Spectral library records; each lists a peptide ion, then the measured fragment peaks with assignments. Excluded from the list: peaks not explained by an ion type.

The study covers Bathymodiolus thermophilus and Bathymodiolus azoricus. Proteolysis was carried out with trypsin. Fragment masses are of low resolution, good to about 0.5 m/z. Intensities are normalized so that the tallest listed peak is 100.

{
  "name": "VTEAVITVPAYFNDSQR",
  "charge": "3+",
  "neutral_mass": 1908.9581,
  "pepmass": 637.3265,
  "m_z": [1098.59,1097.61,981.53,855.72,814.63,813.56,795.49,767.53,766.52,714.48,706.10,620.48,619.41,613.39,598.92,572.89,549.47,505.33,500.41],
  "int": [3.6,8.8,16.1,4.0,4.7,9.6,18.8,3.8,11.2,5.7,10.9,3.8,14.1,8.5,18.4,3.5,100.0,4.6,5.6],
  "label": ["y9+ M+1","y9+","b10+","y15++","b8+ M+1","b8+","b15-H2O++ or b8-H2O+","y6+ M+1","y6+","b7+","y12++","y5+ M+1","y5+","b6+","y10++","b11++","y9++","y4+","b5+"]
}
ID confidence: 99%

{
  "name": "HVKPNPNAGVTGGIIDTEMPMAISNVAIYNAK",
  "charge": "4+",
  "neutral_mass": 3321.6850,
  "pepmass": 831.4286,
  "m_z": [1392.80,1391.85,1273.40,1080.75,1060.02,998.15,979.55,966.73,943.80,906.22,900.68,892.61,882.36,877.23,760.49,696.61,679.44,608.35,496.32,495.27],
  "int": [9.4,12.8,12.0,11.3,35.1,49.5,14.2,44.8,59.7,83.9,34.7,10.9,100.0,9.3,8.9,15.2,28.9,15.3,9.6,31.4],
  "label": ["y13+ M+1","y13+","b25++","b21++","b31+++","b29+++","y9+","b19++","b28+++","b27+++","b18++","y8+","b26+++","y16++","y7-H2O+","y13++","y6+","y5+","y4+ M+1","y4+"]
}
ID confidence: 99%